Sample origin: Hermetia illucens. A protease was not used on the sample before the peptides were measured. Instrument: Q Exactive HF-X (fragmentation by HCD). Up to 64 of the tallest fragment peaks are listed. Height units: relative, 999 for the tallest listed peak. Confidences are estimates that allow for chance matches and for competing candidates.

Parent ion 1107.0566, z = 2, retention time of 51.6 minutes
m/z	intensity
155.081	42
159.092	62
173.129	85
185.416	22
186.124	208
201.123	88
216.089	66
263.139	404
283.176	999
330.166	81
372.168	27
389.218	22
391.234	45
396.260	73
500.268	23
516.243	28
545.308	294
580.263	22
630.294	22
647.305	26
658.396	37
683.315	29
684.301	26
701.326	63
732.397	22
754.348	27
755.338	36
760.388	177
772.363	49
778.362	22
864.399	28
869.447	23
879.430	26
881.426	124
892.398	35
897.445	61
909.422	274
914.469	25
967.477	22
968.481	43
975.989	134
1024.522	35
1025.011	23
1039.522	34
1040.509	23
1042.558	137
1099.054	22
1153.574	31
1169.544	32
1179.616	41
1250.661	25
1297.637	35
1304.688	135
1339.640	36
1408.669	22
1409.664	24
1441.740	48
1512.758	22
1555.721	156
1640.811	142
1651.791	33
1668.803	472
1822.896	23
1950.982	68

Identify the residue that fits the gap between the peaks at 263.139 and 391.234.
Observed 128.095, residue mass 128.095, matched to lysine (K).

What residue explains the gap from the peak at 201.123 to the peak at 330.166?
That is a gap of 129.043, so it matches glutamate (E) (residue mass 129.043).

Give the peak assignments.
- 155.081: int(PG)
- 159.092: immonium W
- 173.129: a(2)
- 186.124: int(GK)
- 201.123: b(2)
- 263.139: y(2)
- 283.176: int(PGK)
- 330.166: b(3)
- 372.168: int(WNA)
- 389.218: int(PYK)
- 391.234: y(3)
- 396.260: int(LPGK)
- 500.268: int(KEEL)
- 516.243: b(4)
- 545.308: y(5)
- 630.294: b(5)
- 647.305: int(PYKEE)
- 658.396: y(6)
- 683.315: b(6)-H2O
- 684.301: b(6)-NH3
- 701.326: b(6)
- 754.348: b(7)-H2O
- 755.338: b(7)-NH3
- 760.388: int(PYKEEL)
- 772.363: b(7)
- 778.362: b(13)(2+)
- 881.426: a(8)
- 892.398: b(8)-NH3
- 909.422: b(8)
- 967.477: b(17)-NH3(2+)
- 975.989: b(17)(2+)
- 1024.522: b(18)(2+)
- 1169.544: b(10)
- 1297.637: b(11)
- 1304.688: y(11)
- 1408.669: b(12)-H2O
- 1409.664: b(12)-H2O 13C
- 1441.740: y(12)
- 1555.721: b(13)
- 1640.811: a(14)
- 1668.803: b(14)
- 1950.982: b(17)

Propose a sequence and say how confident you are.
SLEWNAAHPYKEELPGKPF, 0.99